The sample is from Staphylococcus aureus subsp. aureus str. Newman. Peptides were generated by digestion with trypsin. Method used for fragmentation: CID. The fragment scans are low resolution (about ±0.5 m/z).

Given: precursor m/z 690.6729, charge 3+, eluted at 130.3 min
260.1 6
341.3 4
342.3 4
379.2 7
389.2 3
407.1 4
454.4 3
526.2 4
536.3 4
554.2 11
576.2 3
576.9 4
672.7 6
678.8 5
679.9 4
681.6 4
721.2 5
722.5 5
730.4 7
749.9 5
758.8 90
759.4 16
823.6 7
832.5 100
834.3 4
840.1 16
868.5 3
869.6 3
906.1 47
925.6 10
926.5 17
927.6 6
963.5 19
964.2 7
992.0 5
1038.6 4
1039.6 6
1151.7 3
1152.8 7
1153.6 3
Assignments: y12²⁺ = 730.4, y13²⁺ +G = 758.8, y14²⁺ +F = 832.5, y15²⁺ +F = 906.1, y16²⁺ +D = 963.5, y17²⁺ +G = 992.0, b3 +SGD = 260.1, b4 +F = 407.1, b5 +F = 554.2, b4-H2O = 389.2, b5-H2O = 536.3
Possible peptides:
1. SGDFFGTDEFDK(+8.01)ITFVTK(+8.01) (prob. 90%)
Calculated monoisotopic mass: 2068.9964 Da | Error: +0.2 ppm | Matched intensity: 63% | Backbone bonds with an ion: 6 of 17 | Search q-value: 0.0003 | Organism: Staphylococcus aureus | Precursor neutral mass: 2068.997 Da | Order not fixed by the main ion series: T7-K18